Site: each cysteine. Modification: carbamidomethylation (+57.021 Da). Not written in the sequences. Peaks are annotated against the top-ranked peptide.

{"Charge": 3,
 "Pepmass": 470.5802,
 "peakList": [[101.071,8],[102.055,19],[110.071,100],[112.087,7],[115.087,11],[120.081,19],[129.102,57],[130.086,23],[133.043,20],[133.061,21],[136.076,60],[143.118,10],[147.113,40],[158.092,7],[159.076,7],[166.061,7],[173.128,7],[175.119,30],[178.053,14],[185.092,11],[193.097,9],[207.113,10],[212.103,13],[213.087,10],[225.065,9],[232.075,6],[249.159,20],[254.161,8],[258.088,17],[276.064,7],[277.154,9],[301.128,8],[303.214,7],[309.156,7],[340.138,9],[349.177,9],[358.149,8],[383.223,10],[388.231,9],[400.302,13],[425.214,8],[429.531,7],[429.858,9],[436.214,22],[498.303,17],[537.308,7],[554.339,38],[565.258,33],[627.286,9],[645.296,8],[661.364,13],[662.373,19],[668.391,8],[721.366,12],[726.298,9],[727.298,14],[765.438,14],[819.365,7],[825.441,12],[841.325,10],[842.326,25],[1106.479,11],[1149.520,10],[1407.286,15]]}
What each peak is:
110.07  Imm-H
112.09  Imm-R-NH3
129.10  y1-H2O
130.09  y1-NH3
136.08  Imm-Y
147.11  y1
193.10  a2
309.16  internal-PNP
340.14  b3-H2O
358.15  b3
383.22  y7++
425.21  internal-HSSL
537.31  y5-NH3
554.34  y5
627.29  b6-H2O
645.30  b6
668.39  y6
765.44  y7
Best candidate: GYHSSLPNPRPGK
Confidence in the match: fairly confident
Molecular formula: C62H96N20O18 | Theoretical neutral mass: 1408.7211 Da | Precursor mass error: -1.7 ppm | Explained intensity: 42% | Bond coverage: 5 of 12 | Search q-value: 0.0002 | Organism: Homo sapiens | Order not shown by the fragments: G1-H3, S4-L6, P9-G12

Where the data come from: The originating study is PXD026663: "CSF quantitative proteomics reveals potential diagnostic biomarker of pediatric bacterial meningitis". The biological material was derived from Homo sapiens. Sample details: material: cerebrospinal fluid. The peptides come from proteins digested with trypsin. Measurements were performed with Q Exactive as the instrument. These are deconvoluted peaks, so an ion of higher charge, the precursor included, can appear at its 1+ m/z.